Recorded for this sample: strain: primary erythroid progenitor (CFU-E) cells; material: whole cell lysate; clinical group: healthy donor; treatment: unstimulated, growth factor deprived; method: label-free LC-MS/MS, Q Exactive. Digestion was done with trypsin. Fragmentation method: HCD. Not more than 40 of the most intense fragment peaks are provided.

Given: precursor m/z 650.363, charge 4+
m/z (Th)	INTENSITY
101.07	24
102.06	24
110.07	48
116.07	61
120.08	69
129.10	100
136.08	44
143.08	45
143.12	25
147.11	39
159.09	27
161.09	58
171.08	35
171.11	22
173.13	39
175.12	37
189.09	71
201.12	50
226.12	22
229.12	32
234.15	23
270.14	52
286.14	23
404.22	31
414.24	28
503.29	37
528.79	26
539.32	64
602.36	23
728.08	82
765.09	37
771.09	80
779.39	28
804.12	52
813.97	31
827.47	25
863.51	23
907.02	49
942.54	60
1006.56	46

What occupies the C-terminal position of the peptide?
R, arginine.

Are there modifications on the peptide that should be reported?
None to report.

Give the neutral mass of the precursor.
Result 2597.423 Da; calc: (m/z − 1.00728) × 4.

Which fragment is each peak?
728.08 -> y21+++; 771.09 -> y22+++; 189.09 -> b2+; 942.54 -> y18++; 161.09 -> a2+; 270.14 -> b3-H2O+; 804.12 -> y23+++; 201.12 -> internal TV; 907.02 -> y17++; 1006.56 -> y19++; 143.08 -> internal AA; 173.13 -> internal TV-CO; 503.29 -> y5+; 175.12 -> y1+; 171.08 -> b2-H2O+; 229.12 -> internal VE; 813.97 -> y15++; 404.22 -> y4+; 414.24 -> y8++; 143.12 -> internal GI-CO; 827.47 -> y8+; 101.07 -> Imm-Q; 102.06 -> Imm-E; 286.14 -> internal VEG; 863.51 -> y16++; 602.36 -> y6+; 226.12 -> internal PQ; 171.11 -> internal GI

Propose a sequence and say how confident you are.
1. STVEGIQASVKTARELTPQVVSAAR	almost certain

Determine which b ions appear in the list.
b2.